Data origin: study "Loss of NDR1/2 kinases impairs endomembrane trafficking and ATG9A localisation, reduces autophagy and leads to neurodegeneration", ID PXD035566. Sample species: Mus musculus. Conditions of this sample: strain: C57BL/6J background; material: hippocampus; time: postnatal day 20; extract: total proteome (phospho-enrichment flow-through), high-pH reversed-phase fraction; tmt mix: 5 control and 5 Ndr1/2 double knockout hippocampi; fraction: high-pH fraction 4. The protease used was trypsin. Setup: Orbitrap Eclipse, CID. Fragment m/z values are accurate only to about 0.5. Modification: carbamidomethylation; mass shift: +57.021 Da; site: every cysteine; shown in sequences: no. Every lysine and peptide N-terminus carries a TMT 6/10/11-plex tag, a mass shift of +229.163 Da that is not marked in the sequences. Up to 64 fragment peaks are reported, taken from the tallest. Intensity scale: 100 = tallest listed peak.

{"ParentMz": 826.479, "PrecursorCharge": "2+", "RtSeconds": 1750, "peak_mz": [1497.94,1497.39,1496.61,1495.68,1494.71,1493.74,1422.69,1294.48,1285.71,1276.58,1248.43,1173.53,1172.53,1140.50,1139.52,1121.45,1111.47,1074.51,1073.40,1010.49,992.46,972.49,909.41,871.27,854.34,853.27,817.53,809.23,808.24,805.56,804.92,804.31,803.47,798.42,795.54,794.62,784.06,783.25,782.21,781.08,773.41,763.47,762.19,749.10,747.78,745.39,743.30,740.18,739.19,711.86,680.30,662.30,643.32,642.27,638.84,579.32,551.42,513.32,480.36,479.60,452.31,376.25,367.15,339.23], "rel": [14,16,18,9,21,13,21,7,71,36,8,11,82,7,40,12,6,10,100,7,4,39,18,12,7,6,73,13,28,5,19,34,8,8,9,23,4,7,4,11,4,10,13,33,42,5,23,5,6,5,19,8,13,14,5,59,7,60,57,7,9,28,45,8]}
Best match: HLVTTQTEHK (prob. 99%)
Protein: Cysteine desulfurase (Nfs1, Q9Z1J3)
Taxon: Mus musculus
Observed mass: 1650.943 Da
Residues the ladder does not order: none
Fragment matches: a1 339.23 | b1 367.15 | y1 376.25 | a2 452.31 | b2 480.36 | y2 513.32 | a3 551.42 | b3 579.32 | b9++ 638.84 | y3 642.27 | b4-H2O 662.30 | b4 680.30 | y4 743.30 | b5-H2O 763.47 | parent-H2O++ 817.53 | y5-H2O 853.27 | y5-NH3 854.34 | y5 871.27 | b6 909.41 | y6 972.49 | b7-H2O 992.46 | b7 1010.49 | y7 1073.40 | y7 M+1 1074.51 | a8 1111.47 | b8-H2O 1121.45 | b8 1139.52 | b8 M+1 1140.50 | y8 1172.53 | y8 M+1 1173.53 | b9 1276.58 | y9 1285.71